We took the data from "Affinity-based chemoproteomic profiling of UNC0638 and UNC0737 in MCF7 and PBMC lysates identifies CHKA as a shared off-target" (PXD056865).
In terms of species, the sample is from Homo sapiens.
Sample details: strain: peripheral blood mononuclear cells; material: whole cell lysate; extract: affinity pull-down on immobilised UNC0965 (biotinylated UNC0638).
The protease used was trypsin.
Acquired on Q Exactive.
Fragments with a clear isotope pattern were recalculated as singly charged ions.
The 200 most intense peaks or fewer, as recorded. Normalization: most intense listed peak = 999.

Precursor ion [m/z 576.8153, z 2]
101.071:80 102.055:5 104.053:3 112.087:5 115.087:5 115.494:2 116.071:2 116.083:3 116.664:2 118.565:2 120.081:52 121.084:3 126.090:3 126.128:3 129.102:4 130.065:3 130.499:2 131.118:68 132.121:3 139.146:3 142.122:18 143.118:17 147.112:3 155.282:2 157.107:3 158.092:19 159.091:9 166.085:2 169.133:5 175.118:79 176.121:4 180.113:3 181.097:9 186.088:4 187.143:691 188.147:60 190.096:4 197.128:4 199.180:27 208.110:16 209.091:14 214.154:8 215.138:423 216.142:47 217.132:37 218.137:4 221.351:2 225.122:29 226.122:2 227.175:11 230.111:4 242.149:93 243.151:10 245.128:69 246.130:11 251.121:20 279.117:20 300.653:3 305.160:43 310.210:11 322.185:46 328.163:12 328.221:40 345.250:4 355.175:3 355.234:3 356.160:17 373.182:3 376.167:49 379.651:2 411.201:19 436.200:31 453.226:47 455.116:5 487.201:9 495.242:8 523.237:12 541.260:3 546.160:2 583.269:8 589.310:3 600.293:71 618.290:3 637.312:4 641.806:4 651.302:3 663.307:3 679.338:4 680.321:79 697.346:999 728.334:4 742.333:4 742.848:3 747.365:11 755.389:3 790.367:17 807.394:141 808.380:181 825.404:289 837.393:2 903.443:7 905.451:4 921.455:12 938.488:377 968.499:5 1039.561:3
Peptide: TLIQPFMFR
Confidence in the match: secure
Chemical formula: C55H85N13O12S
Precursor error: -0.1 ppm
Bonds covered: 7 of 8
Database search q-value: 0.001
Source protein: Myeloperoxidase (MPO, P05164)
Location: 503-511
Order not shown by the fragments: T1-L2
Peak annotations:
| m/z | ion |
|---|---|
| 175.118 | y1 |
| 322.185 | y2 |
| 453.226 | y3 |
| 600.293 | y4 |
| 300.653 | y4^2+ |
| 697.346 | y5 |
| 825.404 | y6 |
| 938.488 | y7 |
| 215.138 | b2 |
| 328.221 | b3 |
| 157.107 | y1-H2O |
| 158.092 | y1-NH3 |
| 305.160 | y2-NH3 |
| 436.200 | y3-NH3 |
| 583.269 | y4-NH3 |
| 680.321 | y5-NH3 |
| 808.380 | y6-NH3 |
| 921.455 | y7-NH3 |
| 197.128 | b2-H2O |
| 310.210 | b3-H2O |
| 187.143 | a2 |
| 199.180 | LI-CO internal |
| 214.154 | IQ-CO internal |
| 217.132 | PF-CO internal |
| 227.175 | LI internal |
| 242.149 | IQ internal |
| 245.128 | PF internal |
| 251.121 | FM-CO internal |
| 279.117 | FM internal |
| 355.234 | LIQ internal |
| 376.167 | PFM internal |
| 523.237 | PFMF internal |
| 101.071 | immonium Q |
| 104.053 | immonium M |
| 112.087 | immonium R-NH3 |
| 120.081 | immonium F |
| 121.084 | immonium F iso1 |
| 176.121 | y1 iso1 |
| 188.147 | a2 iso1 |
| 216.142 | b2 iso1 |
| 218.137 | PF-CO internal iso1 |
| 243.151 | IQ internal iso1 |
| 246.130 | PF internal iso1 |